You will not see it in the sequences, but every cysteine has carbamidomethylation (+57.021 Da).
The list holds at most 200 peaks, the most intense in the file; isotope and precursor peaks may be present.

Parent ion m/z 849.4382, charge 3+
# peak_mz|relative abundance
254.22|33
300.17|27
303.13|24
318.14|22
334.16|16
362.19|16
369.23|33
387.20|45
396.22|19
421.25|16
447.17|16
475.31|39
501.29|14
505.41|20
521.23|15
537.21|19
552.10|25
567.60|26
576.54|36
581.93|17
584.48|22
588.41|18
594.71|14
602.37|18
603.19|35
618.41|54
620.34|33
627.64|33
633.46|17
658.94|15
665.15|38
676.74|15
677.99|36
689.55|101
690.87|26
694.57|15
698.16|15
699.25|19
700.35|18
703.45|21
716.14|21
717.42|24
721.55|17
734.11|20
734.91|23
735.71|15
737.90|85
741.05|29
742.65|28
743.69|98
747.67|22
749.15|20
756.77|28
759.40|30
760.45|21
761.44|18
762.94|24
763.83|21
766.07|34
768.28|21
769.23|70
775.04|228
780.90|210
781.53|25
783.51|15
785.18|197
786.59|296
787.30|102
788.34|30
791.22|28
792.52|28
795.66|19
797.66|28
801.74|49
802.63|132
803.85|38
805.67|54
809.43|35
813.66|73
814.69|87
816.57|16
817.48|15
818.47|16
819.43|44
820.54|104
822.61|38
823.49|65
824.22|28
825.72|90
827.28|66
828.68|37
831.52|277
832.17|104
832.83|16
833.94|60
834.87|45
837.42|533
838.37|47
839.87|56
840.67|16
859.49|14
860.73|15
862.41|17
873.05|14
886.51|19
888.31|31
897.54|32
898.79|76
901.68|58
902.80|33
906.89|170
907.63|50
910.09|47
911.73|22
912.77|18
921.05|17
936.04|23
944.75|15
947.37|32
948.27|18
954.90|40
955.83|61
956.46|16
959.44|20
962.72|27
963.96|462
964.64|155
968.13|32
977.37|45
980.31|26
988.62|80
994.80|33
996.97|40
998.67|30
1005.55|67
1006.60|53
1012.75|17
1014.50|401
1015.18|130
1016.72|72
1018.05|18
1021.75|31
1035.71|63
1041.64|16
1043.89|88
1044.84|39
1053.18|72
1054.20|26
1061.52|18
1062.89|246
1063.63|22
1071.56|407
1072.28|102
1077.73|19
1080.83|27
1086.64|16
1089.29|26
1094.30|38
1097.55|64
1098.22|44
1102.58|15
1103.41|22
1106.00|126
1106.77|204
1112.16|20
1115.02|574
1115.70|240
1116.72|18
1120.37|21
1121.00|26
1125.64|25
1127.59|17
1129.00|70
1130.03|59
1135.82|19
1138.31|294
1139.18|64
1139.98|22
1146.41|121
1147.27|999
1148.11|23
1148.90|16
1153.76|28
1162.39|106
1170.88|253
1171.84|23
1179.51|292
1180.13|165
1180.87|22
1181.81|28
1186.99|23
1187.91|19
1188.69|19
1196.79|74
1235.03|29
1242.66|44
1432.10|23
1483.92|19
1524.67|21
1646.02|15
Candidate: STESNTNQDTNTTK[Label:13C(6)15N(2)]DVIALK[Label:13C(6)15N(2)]DVK[Label:13C(6)15N(2)] - 0.99
Chemical formula: C85[13C]18H176N24[15N]6O43 | Share of listed intensity explained: 36% | Bond coverage: 14 of 22 | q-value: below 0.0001 | Organism: Staphylococcus aureus | Precursor neutral mass: 2545.293 Da
Interpreted peaks: y2 254.22 | b3 318.14 | y3 369.23 | b6 620.34 | y6 689.55 | y20^3+ 743.69 | y7 802.63 | y22^3+ 820.54 | y8 901.68 | y8 iso1 902.80 | y16^2+ 906.89 | y17^2+ 963.96 | b9 977.37 | y18^2+ 1014.50 | y9 1016.72 | y19^2+ 1071.56 | y20-H2O^2+ 1106.00 | y20^2+ 1115.02 | b21-H2O^2+ 1138.31 | b21^2+ 1147.27 | y21-H2O^2+ 1170.88 | y21^2+ 1179.51

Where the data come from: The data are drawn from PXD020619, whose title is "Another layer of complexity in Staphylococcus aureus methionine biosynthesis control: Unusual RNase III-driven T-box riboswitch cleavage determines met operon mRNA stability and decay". Sample: Staphylococcus aureus subsp. aureus str. Newman. Protease: trypsin. The experiment used CID for fragmentation. Expect fragment mass errors of up to 0.5 m/z.